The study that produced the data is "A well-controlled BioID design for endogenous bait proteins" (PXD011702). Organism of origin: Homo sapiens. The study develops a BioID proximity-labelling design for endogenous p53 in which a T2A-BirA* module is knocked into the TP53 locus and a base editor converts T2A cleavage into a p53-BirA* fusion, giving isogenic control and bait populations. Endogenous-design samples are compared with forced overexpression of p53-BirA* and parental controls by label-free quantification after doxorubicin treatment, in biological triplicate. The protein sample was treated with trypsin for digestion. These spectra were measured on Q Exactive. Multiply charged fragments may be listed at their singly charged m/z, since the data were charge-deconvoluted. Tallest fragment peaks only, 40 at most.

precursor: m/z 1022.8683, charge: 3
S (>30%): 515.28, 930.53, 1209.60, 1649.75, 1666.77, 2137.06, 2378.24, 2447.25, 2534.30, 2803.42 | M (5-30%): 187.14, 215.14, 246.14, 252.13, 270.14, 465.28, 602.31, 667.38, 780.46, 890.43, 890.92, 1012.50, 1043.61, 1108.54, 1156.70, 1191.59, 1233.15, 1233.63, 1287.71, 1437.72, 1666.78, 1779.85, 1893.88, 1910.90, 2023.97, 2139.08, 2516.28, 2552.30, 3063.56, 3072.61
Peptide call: IITHPNFNGNTLDNDIMLIKLSSPATLN
Certainty: fairly high
Monoisotopic mass: 3065.5856 Da | Matched intensity: 79% | Taxon: Sus scrofa | Neutral mass: 3065.583 Da | Peptide ends: one end was not made by the enzyme
Fragment assignments: 246.14 (y(2)) | 515.28 (y(5)) | 602.31 (y(6)) | 930.53 (y(9)) | 1043.61 (y(10)) | 1156.70 (y(11)) | 1287.71 (y(12)) | 465.28 (b(4)) | 1108.54 (b(10)) | 1209.60 (b(11)) | 1437.72 (b(13)) | 1666.78 (b(15)) | 1779.85 (b(16)) | 890.43 (b(16)²⁺) | 1910.90 (b(17)) | 2023.97 (b(18)) | 1012.50 (b(18)²⁺) | 2137.06 (b(19)) | 2378.24 (b(21)) | 1233.15 (b(22)²⁺) | 2552.30 (b(23)) | 1191.59 (b(11)-H2O) | 1649.75 (b(15)-NH3) | 1893.88 (b(17)-NH3) | 2447.25 (b(22)-H2O) | 2534.30 (b(23)-H2O) | 2803.42 (b(26)-H2O) | 187.14 (internal IT-CO) | 215.14 (internal IT) | 252.13 (internal PAT-H2O) | 270.14 (internal PAT)